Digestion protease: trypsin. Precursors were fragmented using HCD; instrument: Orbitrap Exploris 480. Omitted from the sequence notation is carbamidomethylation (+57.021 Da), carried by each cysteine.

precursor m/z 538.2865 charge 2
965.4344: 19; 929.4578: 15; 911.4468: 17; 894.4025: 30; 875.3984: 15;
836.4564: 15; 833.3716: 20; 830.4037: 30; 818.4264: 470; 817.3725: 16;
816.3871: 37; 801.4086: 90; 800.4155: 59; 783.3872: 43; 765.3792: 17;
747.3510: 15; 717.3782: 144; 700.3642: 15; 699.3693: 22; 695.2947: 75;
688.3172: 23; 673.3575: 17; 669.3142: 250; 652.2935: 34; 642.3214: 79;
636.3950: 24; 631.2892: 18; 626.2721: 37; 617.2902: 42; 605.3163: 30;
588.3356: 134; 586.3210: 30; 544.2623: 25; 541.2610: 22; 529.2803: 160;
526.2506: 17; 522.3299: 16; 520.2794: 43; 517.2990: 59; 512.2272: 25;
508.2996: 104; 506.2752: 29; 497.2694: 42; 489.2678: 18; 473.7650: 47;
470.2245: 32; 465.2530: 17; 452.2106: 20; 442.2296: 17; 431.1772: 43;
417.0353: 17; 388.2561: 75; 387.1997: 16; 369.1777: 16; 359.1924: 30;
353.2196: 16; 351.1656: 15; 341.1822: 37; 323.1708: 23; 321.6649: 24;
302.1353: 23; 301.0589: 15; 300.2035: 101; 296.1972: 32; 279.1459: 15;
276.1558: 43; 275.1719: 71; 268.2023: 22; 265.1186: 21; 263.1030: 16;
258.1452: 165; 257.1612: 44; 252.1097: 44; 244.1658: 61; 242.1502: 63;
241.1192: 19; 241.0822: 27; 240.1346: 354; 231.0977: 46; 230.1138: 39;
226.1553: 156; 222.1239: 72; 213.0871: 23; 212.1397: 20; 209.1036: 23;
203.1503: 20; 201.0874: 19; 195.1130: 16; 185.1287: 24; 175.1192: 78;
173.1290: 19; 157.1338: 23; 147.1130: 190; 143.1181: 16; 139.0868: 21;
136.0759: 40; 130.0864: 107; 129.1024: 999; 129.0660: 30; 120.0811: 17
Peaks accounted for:
* 147.11 = y1
* 275.17 = y2
* 388.26 = y3
* 517.30 = y4
* 588.34 = y5
* 717.38 = y6
* 818.43 = y7
* 473.77 = y8^2+
* 258.15 = b2
* 359.19 = b3
* 688.32 = b6
* 929.46 = b8
* 129.10 = y1-H2O
* 130.09 = y1-NH3
* 257.16 = y2-H2O
* 699.37 = y6-H2O
* 800.42 = y7-H2O
* 465.25 = y8-NH3^2+
* 240.13 = b2-H2O
* 241.12 = b2-NH3
* 341.18 = b3-H2O
* 470.22 = b4-H2O
* 541.26 = b5-H2O
* 783.39 = b7-H2O
* 911.45 = b8-H2O
* 529.28 = precursor-H2O^2+
* 201.09 = EA internal
* 213.09 = TE-H2O internal
* 231.10 = TE internal
* 242.15 = LQ internal
* 302.14 = TEA internal
* 431.18 = TEAE internal
* 442.23 = AELQ internal
Matches:
- EKTEAELQK | 99%
Mods: none
Neutral mass: 1074.558 Da